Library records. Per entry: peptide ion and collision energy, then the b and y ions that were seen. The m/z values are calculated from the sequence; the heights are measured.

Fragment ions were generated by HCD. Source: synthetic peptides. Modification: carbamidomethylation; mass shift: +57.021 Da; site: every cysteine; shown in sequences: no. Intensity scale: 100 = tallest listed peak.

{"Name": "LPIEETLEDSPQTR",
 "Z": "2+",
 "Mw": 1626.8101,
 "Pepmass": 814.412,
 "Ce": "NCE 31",
 "masses": [175.119, 211.144, 276.167, 324.228, 453.271, 501.278, 582.313, 588.310, 683.361, 703.337, 757.870, 796.445, 832.380, 925.488, 945.464, 1040.515, 1046.511, 1175.554, 1304.596, 1417.681, 1514.733],
 "heights": [24, 100, 5, 16, 26, 29, 11, 69, 15, 32, 24, 19, 43, 1, 39, 1, 60, 20, 58, 24, 4],
 "annotation": ["y1", "b2", "y2", "b3", "b4", "y4", "b5", "y5", "b6", "y6", "y13 2+", "b7", "y7", "b8", "y8", "b9", "y9", "y10", "y11", "y12", "y13"]}

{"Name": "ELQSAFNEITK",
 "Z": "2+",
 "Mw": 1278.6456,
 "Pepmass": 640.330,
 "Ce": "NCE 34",
 "masses": [147.113, 243.134, 248.160, 361.245, 458.225, 490.287, 529.262, 604.330, 751.398, 822.436],
 "heights": [78, 27, 35, 41, 22, 13, 12, 27, 54, 100],
 "annotation": ["y1", "b2", "y2", "y3", "b4", "y4", "b5", "y5", "y6", "y7"]}

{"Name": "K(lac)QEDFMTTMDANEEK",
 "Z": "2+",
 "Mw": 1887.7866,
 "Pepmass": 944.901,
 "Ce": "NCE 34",
 "masses": [147.113, 276.155, 329.182, 405.198, 458.225, 519.241, 573.251, 590.278, 705.305, 720.320, 836.345, 937.393, 1038.441, 1169.481, 1316.550, 1431.577, 1560.619],
 "heights": [26, 20, 100, 10, 34, 21, 33, 65, 44, 8, 36, 45, 76, 55, 28, 26, 55],
 "annotation": ["y1", "y2", "b2", "y3", "b3", "y4", "b4", "y5", "y6", "b5", "y7", "y8", "y9", "y10", "y11", "y12", "y13"]}

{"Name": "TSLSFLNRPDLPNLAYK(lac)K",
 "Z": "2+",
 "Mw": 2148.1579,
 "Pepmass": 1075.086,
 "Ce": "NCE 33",
 "masses": [147.113, 189.087, 302.171, 347.229, 389.203, 510.292, 581.329, 694.413, 728.383, 784.925, 820.444, 905.509, 919.500, 1018.593, 1131.579, 1230.673, 1244.663, 1455.759, 1500.817, 1568.843, 1613.901, 1639.880, 1802.944],
 "heights": [15, 10, 5, 97, 8, 57, 26, 13, 16, 9, 6, 24, 21, 20, 100, 20, 54, 25, 12, 18, 6, 31, 32],
 "annotation": ["y1", "b2", "b3", "y2", "b4", "y3", "y4", "y5", "b13 2+", "b14 2+", "b15 2+", "y7", "b8", "y8", "b10", "y10", "b11", "b13", "y12", "b14", "y13", "b15", "b16"]}

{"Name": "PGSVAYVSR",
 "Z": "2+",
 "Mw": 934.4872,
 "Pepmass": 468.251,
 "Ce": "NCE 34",
 "masses": [155.081, 175.119, 242.114, 262.151, 341.182, 361.219, 412.219, 524.283, 575.282, 595.320, 694.388, 781.420, 838.442],
 "heights": [30, 14, 28, 6, 3, 8, 2, 27, 1, 61, 18, 39, 100],
 "annotation": ["b2", "y1", "b3", "y2", "b4", "y3", "b5", "y4", "b6", "y5", "y6", "y7", "y8"]}

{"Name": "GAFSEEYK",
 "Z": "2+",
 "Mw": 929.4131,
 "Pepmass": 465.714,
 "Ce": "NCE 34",
 "masses": [129.066, 147.113, 276.134, 310.176, 401.685, 439.219, 568.261, 655.293, 802.362],
 "heights": [21, 34, 3, 58, 3, 14, 22, 100, 46],
 "annotation": ["b2", "y1", "b3", "y2", "y6 2+", "y3", "y4", "y5", "y6"]}

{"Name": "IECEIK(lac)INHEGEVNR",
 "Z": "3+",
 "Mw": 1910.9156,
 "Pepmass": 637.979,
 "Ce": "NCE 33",
 "masses": [175.119, 243.134, 289.162, 388.230, 420.702, 477.723, 517.273, 534.265, 574.294, 634.323, 690.865, 703.337, 755.386, 840.396, 954.439, 1067.523, 1267.639, 1380.723, 1509.766],
 "heights": [18, 57, 11, 16, 15, 26, 5, 26, 64, 84, 60, 48, 28, 48, 100, 66, 44, 13, 6],
 "annotation": ["y1", "b2", "y2", "y3", "y7 2+", "y8 2+", "y4", "y9 2+", "y5", "y10 2+", "y11 2+", "y6", "y12 2+", "y7", "y8", "y9", "y10", "y11", "y12"]}

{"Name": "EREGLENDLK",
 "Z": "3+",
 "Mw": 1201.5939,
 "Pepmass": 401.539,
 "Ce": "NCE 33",
 "masses": [147.113, 260.197, 286.151, 375.224, 415.194, 472.209, 472.215, 489.267, 585.299, 618.309, 714.342, 828.385, 943.412],
 "heights": [48, 65, 17, 14, 14, 100, 100, 29, 37, 40, 7, 1, 1],
 "annotation": ["y1", "y2", "b2", "y3", "b3", "b8 2+", "b4", "y4", "b5", "y5", "b6", "b7", "b8"]}

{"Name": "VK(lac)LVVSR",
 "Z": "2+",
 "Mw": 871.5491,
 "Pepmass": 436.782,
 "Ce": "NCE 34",
 "masses": [175.119, 262.151, 300.192, 361.219, 387.248, 413.276, 460.288, 512.344, 573.372, 773.488],
 "heights": [21, 7, 19, 13, 3, 8, 35, 1, 100, 31],
 "annotation": ["y1", "y2", "b2", "y3", "y6 2+", "b3", "y4", "b4", "y5", "y6"]}

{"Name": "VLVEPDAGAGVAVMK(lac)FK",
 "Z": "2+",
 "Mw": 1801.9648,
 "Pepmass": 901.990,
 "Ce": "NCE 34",
 "masses": [147.113, 213.160, 294.181, 312.228, 441.271, 494.297, 575.818, 625.338, 681.858, 724.406, 795.443, 894.512, 951.533, 1022.570, 1079.573, 1079.592, 1150.629, 1265.656, 1362.709, 1491.751, 1590.820],
 "heights": [9, 100, 18, 23, 8, 18, 1, 26, 11, 15, 33, 6, 31, 10, 26, 26, 23, 11, 68, 7, 5],
 "annotation": ["y1", "b2", "y2", "b3", "b4", "y3", "y11 2+", "y4", "y13 2+", "y5", "y6", "y7", "y8", "y9", "b12", "y10", "y11", "y12", "y13", "y14", "y15"]}